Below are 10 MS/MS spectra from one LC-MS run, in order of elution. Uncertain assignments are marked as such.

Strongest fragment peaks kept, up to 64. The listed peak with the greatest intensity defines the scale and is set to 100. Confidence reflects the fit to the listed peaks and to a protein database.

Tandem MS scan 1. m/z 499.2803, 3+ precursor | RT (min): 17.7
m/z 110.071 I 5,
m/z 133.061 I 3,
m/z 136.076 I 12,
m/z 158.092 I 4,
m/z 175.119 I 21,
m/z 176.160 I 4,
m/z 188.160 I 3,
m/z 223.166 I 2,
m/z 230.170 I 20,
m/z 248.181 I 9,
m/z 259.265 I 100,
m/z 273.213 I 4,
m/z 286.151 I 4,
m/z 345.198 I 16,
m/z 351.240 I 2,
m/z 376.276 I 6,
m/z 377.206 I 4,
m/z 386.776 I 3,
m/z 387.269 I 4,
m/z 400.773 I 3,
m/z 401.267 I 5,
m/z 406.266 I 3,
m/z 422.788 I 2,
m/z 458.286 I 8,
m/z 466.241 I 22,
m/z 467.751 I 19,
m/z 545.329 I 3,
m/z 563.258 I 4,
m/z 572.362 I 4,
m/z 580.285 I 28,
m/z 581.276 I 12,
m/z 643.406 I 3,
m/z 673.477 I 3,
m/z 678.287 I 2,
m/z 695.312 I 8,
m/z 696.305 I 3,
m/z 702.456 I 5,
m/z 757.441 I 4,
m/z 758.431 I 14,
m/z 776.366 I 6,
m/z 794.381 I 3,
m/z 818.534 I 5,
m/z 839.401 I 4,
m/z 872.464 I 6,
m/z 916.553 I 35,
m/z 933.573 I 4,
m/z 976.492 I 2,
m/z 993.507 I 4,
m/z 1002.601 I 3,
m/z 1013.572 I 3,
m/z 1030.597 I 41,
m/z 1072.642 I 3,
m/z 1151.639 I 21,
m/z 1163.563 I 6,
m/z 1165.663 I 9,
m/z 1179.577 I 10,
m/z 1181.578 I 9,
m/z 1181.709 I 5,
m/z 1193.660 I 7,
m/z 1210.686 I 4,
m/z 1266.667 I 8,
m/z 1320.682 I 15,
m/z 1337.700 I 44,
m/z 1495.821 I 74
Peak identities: 136.076 -> imm Y, 158.092 -> y1-NH3, 175.119 -> y1, 230.170 -> whole tag, 286.151 -> y2-NH3, 345.198 -> b1, 401.267 -> b3²⁺, 466.241 -> y3, 563.258 -> y4-NH3, 572.362 -> internal K[+229.1629]VN[+0.9840], 580.285 -> y4, 678.287 -> y5-NH3, 695.312 -> y5, 702.456 -> b2, 794.381 -> y6, 916.553 -> b4, 1002.601 -> a5, 1013.572 -> b5-NH3, 1030.597 -> b5, 1151.639 -> y7, 1165.663 -> a6, 1193.660 -> b6, 1495.821 -> prec
Best candidate: [+229.1629]-N[+0.9840]K[+229.1629]VN[+0.9840]NYQR
Estimated probability: 85%
Not ruled out: [+229.1629]-N[+0.9840]K[+229.1629]VNN[+0.9840]YQR, 10%
Same sequence; the site is what is uncertain.
Molecular formula: C59[13C]8H108N16[15N]2O20
Precursor mass error: -0.4 ppm
Explained intensity: 49%

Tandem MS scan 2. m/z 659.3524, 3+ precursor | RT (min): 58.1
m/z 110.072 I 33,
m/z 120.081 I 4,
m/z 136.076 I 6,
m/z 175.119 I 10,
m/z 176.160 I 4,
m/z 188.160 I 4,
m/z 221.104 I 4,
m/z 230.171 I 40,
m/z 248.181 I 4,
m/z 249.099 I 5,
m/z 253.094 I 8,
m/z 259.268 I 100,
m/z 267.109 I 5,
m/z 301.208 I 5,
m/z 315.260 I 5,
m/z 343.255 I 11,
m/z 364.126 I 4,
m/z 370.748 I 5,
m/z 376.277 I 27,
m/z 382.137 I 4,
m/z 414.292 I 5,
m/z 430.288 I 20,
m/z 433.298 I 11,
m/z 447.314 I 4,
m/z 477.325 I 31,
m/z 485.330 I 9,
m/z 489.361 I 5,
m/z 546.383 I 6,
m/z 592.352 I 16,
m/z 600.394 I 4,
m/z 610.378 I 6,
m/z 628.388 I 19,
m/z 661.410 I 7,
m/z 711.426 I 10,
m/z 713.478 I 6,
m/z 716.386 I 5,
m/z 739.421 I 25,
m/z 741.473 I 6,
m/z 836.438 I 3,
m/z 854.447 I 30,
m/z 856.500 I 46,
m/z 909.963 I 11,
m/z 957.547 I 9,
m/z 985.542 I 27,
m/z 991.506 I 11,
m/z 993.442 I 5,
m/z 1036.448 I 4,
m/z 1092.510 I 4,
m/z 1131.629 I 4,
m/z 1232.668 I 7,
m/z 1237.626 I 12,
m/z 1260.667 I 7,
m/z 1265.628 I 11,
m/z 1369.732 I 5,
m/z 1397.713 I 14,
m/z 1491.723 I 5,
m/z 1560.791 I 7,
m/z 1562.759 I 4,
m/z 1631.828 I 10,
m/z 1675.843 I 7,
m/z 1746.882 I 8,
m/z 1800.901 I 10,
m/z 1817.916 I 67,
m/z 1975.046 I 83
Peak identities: 110.072 -> imm H, 136.076 -> imm Y, 175.119 -> y1, 230.171 -> whole tag, 301.208 -> b1, 414.292 -> b2, 485.330 -> b3, 711.426 -> b5, 716.386 -> y6, 1036.448 -> y9-NH3, 1131.629 -> b9, 1232.668 -> a10, 1260.667 -> b10, 1265.628 -> y11, 1491.723 -> y13, 1560.791 -> b12, 1562.759 -> y14, 1631.828 -> b13, 1675.843 -> y15
Best candidate: [+229.1629]-ALAPEIVGEEHYAVAR, carrying a sodium ion in place of a proton (+21.982 Da) at an undetermined site
Estimated probability: 75%

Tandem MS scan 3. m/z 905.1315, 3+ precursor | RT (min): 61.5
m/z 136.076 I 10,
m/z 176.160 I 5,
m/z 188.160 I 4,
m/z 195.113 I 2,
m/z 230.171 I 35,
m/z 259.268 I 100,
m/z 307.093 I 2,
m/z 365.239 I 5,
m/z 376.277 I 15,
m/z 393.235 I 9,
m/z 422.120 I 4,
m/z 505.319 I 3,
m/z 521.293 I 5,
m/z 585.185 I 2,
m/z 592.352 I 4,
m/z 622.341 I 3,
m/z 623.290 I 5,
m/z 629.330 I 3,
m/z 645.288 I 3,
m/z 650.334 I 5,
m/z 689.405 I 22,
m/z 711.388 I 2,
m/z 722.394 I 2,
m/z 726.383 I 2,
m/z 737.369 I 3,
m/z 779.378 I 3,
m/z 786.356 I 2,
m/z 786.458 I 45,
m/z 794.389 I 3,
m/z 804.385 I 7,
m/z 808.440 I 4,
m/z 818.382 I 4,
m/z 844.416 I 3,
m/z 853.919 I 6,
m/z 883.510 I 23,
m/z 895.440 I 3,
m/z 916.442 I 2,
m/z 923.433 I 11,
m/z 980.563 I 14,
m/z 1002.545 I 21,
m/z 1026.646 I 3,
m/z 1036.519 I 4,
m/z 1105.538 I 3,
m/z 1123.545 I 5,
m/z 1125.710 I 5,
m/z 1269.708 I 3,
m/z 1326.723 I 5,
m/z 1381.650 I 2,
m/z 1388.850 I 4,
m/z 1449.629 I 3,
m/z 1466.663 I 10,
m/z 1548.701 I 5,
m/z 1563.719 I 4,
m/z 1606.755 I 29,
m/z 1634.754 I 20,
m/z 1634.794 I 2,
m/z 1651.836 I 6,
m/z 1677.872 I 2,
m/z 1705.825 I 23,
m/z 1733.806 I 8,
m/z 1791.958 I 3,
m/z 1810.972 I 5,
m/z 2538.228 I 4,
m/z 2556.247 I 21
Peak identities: none made
Best candidate: no peptide assigned

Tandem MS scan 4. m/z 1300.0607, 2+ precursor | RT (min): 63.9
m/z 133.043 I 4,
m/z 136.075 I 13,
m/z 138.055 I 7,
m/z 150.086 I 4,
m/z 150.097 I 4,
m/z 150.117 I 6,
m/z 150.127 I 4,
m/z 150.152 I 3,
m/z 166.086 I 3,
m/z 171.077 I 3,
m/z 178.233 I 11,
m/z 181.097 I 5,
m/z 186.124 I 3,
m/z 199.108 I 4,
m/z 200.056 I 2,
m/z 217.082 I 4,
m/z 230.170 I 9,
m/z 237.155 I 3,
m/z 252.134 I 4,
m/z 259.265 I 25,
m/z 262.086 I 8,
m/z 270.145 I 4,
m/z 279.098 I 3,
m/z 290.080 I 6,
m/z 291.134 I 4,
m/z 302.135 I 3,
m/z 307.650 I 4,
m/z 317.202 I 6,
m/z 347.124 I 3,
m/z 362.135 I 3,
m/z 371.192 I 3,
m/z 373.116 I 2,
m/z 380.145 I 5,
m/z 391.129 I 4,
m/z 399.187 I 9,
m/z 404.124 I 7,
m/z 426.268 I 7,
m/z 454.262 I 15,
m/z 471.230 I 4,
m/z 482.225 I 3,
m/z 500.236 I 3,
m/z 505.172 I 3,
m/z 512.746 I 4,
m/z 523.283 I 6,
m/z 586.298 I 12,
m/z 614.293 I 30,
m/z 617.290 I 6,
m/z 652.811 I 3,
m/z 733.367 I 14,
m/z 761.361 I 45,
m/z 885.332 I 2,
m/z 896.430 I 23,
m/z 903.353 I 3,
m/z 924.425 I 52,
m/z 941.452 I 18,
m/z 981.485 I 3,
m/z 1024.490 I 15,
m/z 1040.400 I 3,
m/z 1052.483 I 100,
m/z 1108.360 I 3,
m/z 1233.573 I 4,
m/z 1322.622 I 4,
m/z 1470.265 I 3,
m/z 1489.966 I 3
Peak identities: 133.043 -> imm C(cam), 136.075 -> imm Y, 166.086 -> y1, 230.170 -> whole tag, 252.134 -> internal PTA-H2O, 270.145 -> internal PTA, 302.135 -> internal TAE, 317.202 -> b1, 373.116 -> internal ETC[+57.0215]-H2O, 391.129 -> internal ETC[+57.0215], 399.187 -> internal EPTA, 404.124 -> internal C[+57.0215]EN, 426.268 -> a2, 454.262 -> b2, 500.236 -> internal PTAET, 505.172 -> internal TC[+57.0215]EN, 586.298 -> a3, 614.293 -> b3, 733.367 -> a4, 761.361 -> b4, 896.430 -> a5, 924.425 -> b5
Best candidate: [+229.1629]-SHC[+57.0215]FYEPTAETC[+57.0215]ENVYNTF as its M+1 isotope
Estimated probability: 70%

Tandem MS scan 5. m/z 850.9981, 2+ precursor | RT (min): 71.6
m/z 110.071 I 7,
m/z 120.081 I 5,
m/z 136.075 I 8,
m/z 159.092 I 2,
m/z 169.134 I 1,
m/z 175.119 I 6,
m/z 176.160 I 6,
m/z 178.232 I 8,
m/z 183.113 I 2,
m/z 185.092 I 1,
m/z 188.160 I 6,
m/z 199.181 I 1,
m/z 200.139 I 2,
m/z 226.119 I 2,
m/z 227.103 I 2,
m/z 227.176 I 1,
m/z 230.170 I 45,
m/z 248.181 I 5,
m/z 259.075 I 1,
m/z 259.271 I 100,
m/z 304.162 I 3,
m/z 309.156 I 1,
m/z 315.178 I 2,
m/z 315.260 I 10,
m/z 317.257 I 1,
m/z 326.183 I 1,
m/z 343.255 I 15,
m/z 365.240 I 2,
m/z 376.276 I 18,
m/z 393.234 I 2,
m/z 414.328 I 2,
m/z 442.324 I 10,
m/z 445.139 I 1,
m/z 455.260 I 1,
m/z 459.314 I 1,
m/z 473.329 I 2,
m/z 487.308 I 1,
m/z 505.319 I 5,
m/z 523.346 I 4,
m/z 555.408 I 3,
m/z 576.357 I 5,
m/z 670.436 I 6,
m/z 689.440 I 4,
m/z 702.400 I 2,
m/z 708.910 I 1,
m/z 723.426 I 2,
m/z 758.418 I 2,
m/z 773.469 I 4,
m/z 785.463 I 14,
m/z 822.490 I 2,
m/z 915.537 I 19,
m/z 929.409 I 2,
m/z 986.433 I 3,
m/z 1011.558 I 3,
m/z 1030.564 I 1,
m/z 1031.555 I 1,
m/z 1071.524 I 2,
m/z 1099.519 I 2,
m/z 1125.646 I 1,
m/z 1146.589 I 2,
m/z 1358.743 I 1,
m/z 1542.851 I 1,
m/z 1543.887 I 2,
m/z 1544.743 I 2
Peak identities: 230.170 -> whole tag, 315.260 -> a1, 343.255 -> b1, 376.276 -> y1, 414.328 -> a2, 442.324 -> b2, 487.308 -> y2-H2O, 505.319 -> y2, 555.408 -> b3, 576.357 -> y3, 670.436 -> b4, 689.440 -> y4, 785.463 -> b5, 915.537 -> y6, 1011.558 -> b7, 1030.564 -> y7
Best candidate: [+229.1629]-IVLDDPELAEK[+229.1629] as its M+1 isotope
Estimated probability: 99%
Molecular formula: C71[13C]8H132N14[15N]2O24
Explained intensity: 43%

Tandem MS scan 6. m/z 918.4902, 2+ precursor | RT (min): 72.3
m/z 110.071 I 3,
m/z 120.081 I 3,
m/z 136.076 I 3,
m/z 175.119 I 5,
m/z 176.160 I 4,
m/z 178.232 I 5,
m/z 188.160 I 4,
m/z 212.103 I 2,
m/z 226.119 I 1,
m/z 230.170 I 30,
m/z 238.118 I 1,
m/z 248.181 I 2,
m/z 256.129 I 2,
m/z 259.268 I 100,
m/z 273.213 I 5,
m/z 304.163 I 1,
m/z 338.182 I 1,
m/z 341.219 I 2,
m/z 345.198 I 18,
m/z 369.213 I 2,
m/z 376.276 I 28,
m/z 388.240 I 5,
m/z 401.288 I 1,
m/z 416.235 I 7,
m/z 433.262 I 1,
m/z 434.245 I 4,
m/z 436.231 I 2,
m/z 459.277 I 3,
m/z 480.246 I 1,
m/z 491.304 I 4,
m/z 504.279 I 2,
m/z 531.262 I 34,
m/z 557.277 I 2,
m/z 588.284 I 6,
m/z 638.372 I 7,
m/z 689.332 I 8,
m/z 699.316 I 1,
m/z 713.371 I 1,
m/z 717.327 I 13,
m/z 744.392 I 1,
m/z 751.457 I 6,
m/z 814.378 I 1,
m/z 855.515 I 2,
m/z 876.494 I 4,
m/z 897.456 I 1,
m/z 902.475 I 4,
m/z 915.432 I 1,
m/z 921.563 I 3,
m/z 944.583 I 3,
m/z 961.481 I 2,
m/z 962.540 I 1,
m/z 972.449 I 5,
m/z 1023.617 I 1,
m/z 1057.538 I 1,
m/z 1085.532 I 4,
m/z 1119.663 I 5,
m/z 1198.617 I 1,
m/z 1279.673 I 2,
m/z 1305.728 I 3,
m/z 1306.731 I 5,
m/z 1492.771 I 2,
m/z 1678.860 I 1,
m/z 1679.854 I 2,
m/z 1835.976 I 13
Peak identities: 120.081 -> imm F, 230.170 -> whole tag, 238.118 -> internal PTG-H2O, 256.129 -> internal PTG, 345.198 -> b1, 369.213 -> internal PTGL, 376.276 -> y1, 388.240 -> a2, 416.235 -> b2, 491.304 -> y2, 531.262 -> b3, 588.284 -> b4, 638.372 -> y3, 689.332 -> a5, 699.316 -> b5-H2O, 717.327 -> b5, 751.457 -> y4, 814.378 -> b6, 915.432 -> b7, 921.563 -> y6, 972.449 -> b8, 1057.538 -> a9, 1085.532 -> b9, 1119.663 -> y8, 1198.617 -> b10, 1305.728 -> y10, 1306.731 -> y10 M+1, 1835.976 -> prec
Best candidate: [+229.1629]-DAN[+0.9840]GEPTGLLFDK[+229.1629]
Estimated probability: 99%
Molecular formula: C76[13C]8H132N16[15N]2O27
Precursor mass error: -3.3 ppm
Explained intensity: 54%

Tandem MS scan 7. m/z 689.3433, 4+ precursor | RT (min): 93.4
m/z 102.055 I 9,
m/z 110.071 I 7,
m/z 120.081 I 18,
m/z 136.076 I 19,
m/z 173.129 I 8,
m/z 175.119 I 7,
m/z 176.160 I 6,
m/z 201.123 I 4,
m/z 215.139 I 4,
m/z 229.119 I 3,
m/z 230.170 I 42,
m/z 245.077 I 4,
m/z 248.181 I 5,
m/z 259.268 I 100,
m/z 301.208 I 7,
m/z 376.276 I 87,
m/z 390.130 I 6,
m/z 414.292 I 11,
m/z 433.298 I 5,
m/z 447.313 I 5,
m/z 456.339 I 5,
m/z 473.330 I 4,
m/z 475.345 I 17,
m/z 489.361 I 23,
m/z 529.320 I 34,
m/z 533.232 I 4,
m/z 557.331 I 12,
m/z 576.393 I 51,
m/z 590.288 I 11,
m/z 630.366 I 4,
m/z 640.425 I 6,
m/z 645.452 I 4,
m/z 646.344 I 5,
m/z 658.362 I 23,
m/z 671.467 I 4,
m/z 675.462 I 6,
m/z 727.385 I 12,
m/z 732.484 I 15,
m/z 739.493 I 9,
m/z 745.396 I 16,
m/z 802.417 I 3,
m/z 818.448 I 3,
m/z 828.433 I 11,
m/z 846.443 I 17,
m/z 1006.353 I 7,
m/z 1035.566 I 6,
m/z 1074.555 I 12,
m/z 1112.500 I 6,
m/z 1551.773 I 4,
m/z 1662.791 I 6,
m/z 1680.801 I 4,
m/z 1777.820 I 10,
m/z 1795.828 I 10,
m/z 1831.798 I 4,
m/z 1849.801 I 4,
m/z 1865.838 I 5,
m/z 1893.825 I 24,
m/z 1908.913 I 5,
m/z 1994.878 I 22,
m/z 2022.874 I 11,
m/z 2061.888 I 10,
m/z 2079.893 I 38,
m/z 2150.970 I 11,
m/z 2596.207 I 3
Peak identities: 102.055 -> imm E, 120.081 -> imm F, 136.076 -> imm Y, 173.129 -> internal SL-CO, 201.123 -> internal SL, 215.139 -> internal TI, 229.119 -> internal ID, 230.170 -> whole tag, 245.077 -> internal DE, 301.208 -> b1, 376.276 -> y1, 414.292 -> b2, 489.361 -> y2, 529.320 -> b3, 576.393 -> y3, 630.366 -> a4, 658.362 -> b4, 675.462 -> y4, 727.385 -> b5-H2O, 732.484 -> y5, 745.396 -> b5, 818.448 -> a6, 828.433 -> b6-H2O, 846.443 -> b6, 1074.555 -> b8, 1551.773 -> y11, 1662.791 -> y12-H2O, 1680.801 -> y12, 1777.820 -> y13-H2O, 1795.828 -> y13, 1865.838 -> a14, 1893.825 -> b14, 1908.913 -> y14, 1994.878 -> a15, 2022.874 -> b15, 2061.888 -> b16-H2O, 2079.893 -> b16
Best candidate: [+229.1629]-AIDESTIDEFVYENEGVSLK[+229.1629] with a potassium ion in place of a proton (+37.956 Da) (unlocalised)
Estimated probability: 90%

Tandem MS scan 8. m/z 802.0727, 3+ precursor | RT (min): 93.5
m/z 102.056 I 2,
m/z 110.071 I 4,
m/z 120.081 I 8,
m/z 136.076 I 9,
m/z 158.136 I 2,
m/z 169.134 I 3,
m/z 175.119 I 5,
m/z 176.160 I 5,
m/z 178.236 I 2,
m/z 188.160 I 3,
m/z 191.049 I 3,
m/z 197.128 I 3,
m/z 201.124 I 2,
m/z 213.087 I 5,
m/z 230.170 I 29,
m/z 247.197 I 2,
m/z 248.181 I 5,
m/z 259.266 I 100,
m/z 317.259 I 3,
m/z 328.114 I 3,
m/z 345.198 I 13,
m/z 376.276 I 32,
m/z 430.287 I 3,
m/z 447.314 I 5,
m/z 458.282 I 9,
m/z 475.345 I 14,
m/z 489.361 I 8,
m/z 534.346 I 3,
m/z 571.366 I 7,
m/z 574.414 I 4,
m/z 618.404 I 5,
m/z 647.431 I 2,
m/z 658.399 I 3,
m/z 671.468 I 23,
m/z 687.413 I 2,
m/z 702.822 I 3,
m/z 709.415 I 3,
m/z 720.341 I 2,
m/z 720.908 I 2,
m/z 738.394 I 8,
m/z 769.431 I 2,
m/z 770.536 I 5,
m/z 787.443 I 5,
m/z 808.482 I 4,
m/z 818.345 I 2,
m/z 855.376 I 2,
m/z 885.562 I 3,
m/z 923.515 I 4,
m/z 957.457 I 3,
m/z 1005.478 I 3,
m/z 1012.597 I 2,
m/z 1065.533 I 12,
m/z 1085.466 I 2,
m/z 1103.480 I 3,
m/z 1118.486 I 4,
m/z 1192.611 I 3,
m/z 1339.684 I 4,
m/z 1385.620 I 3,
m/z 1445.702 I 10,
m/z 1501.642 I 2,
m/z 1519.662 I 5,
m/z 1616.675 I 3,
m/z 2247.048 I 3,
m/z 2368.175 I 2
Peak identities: 102.056 -> imm E, 120.081 -> imm F, 136.076 -> imm Y, 230.170 -> whole tag, 345.198 -> b1, 376.276 -> y1, 430.287 -> a2, 458.282 -> b2, 475.345 -> y2, 571.366 -> b3, 574.414 -> y3, 658.399 -> b4, 671.468 -> y4, 769.431 -> b5-H2O, 770.536 -> y5, 787.443 -> b5, 885.562 -> y6, 1065.533 -> b7, 1192.611 -> y9, 1339.684 -> y10, 1501.642 -> b11-H2O, 1519.662 -> b11, 1616.675 -> b12-H2O
Best candidate: [+229.1629]-DLLSEYDFPGDDVPVVK[+229.1629] + a calcium ion in place of two protons (+37.947 Da) (site open)
Estimated probability: 90%

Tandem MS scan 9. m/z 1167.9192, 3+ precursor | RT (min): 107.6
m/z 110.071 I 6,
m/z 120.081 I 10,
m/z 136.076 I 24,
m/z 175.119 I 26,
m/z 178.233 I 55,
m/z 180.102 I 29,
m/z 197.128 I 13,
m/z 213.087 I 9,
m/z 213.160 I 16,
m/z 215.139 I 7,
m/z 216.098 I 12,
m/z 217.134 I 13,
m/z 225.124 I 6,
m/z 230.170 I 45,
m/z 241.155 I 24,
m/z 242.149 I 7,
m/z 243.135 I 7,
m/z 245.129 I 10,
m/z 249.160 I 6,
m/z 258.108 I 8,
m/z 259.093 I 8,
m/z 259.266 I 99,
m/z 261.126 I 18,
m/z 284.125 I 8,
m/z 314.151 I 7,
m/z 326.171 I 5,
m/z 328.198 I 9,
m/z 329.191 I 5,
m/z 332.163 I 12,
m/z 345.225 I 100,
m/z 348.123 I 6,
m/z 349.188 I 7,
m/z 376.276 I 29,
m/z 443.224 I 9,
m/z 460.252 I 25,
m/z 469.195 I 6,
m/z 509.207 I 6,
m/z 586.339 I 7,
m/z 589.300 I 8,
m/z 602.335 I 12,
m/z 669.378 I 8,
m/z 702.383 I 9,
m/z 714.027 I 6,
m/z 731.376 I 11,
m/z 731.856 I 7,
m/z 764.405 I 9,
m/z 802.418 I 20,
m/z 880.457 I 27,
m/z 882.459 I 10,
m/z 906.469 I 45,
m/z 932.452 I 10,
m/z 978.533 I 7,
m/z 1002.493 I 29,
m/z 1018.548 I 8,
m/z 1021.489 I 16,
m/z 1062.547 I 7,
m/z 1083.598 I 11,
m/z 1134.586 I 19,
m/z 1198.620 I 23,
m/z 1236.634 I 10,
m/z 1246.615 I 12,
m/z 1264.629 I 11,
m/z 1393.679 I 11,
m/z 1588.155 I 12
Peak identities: 120.081 -> imm F, 136.076 -> imm Y, 175.119 -> y1, 197.128 -> b2-CH4SO, 230.170 -> whole tag, 261.126 -> b2, 314.151 -> b3-H2O, 328.198 -> y3-NH3, 332.163 -> b3, 345.225 -> y3, 348.123 -> internal M[+15.9949]AE, 443.224 -> y4-NH3, 460.252 -> y4, 589.300 -> y5, 602.335 -> internal K[+229.1629]ED, 702.383 -> y6, 731.376 -> internal EK[+229.1629]ED, 882.459 -> y15-NH3²⁺, 906.469 -> y8, 1018.548 -> b7, 1021.489 -> y9, 1134.586 -> y10, 1198.620 -> b9-CH4SO, 1246.615 -> y11-NH3
Best candidate: LM[+15.9949]AEAEK[+229.1629]EDPFSQLYLQEIDGFIEDGLR
Estimated probability: 90%
Molecular formula: C153[13C]4H242N35[15N]O52S
Precursor mass error: +3.8 ppm
Explained intensity: 45%

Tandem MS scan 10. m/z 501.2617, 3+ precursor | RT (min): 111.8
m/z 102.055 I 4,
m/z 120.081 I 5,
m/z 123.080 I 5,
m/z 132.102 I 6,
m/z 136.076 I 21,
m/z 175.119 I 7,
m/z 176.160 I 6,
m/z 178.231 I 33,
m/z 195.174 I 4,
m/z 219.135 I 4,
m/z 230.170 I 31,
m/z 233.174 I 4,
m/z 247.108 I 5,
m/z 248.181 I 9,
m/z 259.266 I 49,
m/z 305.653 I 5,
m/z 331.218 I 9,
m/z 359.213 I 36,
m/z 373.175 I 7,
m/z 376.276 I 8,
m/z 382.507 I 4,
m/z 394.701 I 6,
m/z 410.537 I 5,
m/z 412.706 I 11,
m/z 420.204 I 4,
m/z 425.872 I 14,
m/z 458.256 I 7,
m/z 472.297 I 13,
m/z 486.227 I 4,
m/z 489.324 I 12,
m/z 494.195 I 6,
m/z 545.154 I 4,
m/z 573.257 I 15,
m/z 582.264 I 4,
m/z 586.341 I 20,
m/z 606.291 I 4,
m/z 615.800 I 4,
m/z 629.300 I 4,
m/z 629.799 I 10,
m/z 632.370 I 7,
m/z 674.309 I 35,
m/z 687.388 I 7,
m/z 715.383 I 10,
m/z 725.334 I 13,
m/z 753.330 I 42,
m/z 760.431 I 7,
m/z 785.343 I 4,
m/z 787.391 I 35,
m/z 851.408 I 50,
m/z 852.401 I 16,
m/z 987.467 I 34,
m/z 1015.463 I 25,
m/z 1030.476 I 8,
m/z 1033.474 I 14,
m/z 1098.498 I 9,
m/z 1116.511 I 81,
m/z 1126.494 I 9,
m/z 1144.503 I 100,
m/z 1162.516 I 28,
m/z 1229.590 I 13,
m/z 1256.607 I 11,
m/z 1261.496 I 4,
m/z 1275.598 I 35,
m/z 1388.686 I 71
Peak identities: 102.055 -> imm E, 132.102 -> y1, 136.076 -> imm Y, 230.170 -> whole tag, 331.218 -> a1, 359.213 -> b1, 472.297 -> b2, 494.195 -> internal LNE[+37.9469]V, 586.341 -> b3, 632.370 -> y5-H2O, 725.334 -> a4, 753.330 -> b4, 852.401 -> b5, 987.467 -> a6, 1015.463 -> b6, 1030.476 -> y8, 1116.511 -> a7, 1126.494 -> b7-H2O, 1144.503 -> b7
Best candidate: [+229.1629]-ELNEVYELLL plus a calcium ion in place of two protons (+37.947 Da), site not determined
Estimated probability: 90%

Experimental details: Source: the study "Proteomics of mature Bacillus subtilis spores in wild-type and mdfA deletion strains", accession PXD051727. Sample origin: Bacillus subtilis PY79. Sample conditions: strain: PY79; material: mature spores; extract: high pH reversed-phase peptide fraction; fraction: 2. The digesting enzyme was trypsin. For these measurements the instrument was Orbitrap Fusion.